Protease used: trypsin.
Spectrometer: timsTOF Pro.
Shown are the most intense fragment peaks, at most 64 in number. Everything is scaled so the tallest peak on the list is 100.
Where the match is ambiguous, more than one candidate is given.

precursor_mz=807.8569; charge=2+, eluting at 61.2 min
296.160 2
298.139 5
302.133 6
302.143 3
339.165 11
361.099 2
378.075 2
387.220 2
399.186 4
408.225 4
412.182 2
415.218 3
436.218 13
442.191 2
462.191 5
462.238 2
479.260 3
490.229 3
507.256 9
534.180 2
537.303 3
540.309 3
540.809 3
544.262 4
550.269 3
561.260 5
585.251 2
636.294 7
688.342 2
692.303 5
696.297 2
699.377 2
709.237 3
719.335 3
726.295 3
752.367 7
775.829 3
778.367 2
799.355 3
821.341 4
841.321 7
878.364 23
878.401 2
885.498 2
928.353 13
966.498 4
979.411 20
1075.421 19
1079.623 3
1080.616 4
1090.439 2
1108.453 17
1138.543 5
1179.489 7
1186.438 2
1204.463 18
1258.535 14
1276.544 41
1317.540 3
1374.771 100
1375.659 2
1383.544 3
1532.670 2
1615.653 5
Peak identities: 462.191 y4 | 561.260 y5 +V | 692.303 y6 +M | 821.341 y7 +E | 878.364 y8 +G | 979.411 y9 +T | 1108.453 y10 +E | 1179.489 y11 +A | 1276.544 y12 +P | 339.165 b3 +[Gln->pyro-Glu]-QLN | 436.218 b4 +P | 507.256 b5 +A | 636.294 b6 +E | 1090.439 y10-H2O | 1258.535 y12-H2O | 490.229 b5-NH3 | 719.335 b7-H2O | 408.225 a4 | 479.260 a5 | 298.139 internal PAE | 302.133 internal AET | 399.186 internal PAET | 412.182 internal NPAE | 585.251 internal PAETGE
Interpretation: [Gln->pyro-Glu]-QLNPAETGEMVDGDR
Estimated confidence: 0.99
Lower-ranked matches: n/a
PTMs: cyclisation to pyroglutamate on the N-terminus; Calculated mass: 1613.6992 Da; Mass error: +0.1 ppm; Explained intensity: 45%; Bonds covered: 9 of 14; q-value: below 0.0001; Precursor neutral mass: 1613.699 Da; Residues the ladder does not order: Q1-N3, D12-R15
Probably co-isolated: C[Carbamidomethyl]SMVGDTLTTFNNR (2+), giving 550.269 y4 | 752.367 y6 | 966.498 y8 | 1138.543 y10